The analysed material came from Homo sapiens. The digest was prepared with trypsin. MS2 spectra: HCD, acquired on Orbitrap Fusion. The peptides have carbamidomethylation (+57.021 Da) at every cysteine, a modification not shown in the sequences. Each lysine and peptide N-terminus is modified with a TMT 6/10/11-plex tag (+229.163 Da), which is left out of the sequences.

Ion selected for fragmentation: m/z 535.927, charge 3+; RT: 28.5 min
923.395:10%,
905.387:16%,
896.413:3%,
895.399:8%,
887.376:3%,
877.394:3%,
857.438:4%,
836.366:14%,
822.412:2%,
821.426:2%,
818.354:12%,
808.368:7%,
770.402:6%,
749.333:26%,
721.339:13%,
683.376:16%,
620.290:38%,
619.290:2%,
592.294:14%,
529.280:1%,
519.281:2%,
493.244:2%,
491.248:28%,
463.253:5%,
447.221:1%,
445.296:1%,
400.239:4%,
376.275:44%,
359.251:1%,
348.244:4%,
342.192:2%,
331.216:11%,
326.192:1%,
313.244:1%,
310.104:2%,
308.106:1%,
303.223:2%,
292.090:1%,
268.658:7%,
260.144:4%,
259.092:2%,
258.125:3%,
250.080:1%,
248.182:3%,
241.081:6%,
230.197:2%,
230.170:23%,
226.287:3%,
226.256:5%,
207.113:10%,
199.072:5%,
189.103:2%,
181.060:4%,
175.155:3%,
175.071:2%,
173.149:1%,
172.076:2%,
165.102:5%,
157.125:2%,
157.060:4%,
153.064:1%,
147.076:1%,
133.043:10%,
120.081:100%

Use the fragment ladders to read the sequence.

Since the precursor at m/z 535.927 has charge 3+, its neutral mass is 1604.759 Da.

From a start of water plus a proton (19.018), the y ions read from the C-terminal end:
y1 376.275: +357.257 = K(+229.16)
y3 683.376: +307.101 = a gap, perhaps C(+57.02) + F
y4 770.402: +87.026 = S
y5 857.438: +87.036 = S
Taking the last y ion from MH+ leaves 748.33 = a gap, not read here

b ladder, starting at 1.007 for a proton, read from the N-terminus:
b1 331.216: +330.209 = T with the terminal +229.16
b2 491.248: +160.032 = C(+57.02)
b3 620.290: +129.042 = E
b4 749.333: +129.043 = E
b5 836.366: +87.033 = S
b6 923.395: +87.029 = S
Subtracting water and the last b ion from MH+: 664.36 = a gap, not read here

So far the sequence reads TCEESS<gap 307.101>K, with masses in place of the unread parts.

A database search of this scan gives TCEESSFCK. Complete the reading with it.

307.101: FC[Carbamidomethyl], 307.099 by calculation
Total: 1604.758 Da calculated, 1604.759 Da from the precursor.

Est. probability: 99%
Fragment matches: [(120.081, "Imm-F"), (133.043, "Imm-C(cam)"), (147.076, "internal SS-CO"), (157.060, "internal SS-H2O"), (175.071, "internal SS"), (230.170, "whole tag"), (241.081, "internal EE-H2O"), (259.092, "internal EE"), (260.144, "y2-NH3++"), (268.658, "y2++"), (303.223, "a1+"), (308.106, "internal FC"), (331.216, "b1+"), (342.192, "y3++"), (359.251, "y1-NH3+"), (376.275, "y1+"), (463.253, "a2+"), (491.248, "b2+"), (519.281, "y2-NH3+"), (592.294, "a3+"), (620.290, "b3+"), (683.376, "y3+"), (721.339, "a4+"), (749.333, "b4+"), (770.402, "y4+"), (808.368, "a5+"), (818.354, "b5-H2O+"), (836.366, "b5+"), (857.438, "y5+"), (895.399, "a6+"), (905.387, "b6-H2O+"), (923.395, "b6+")]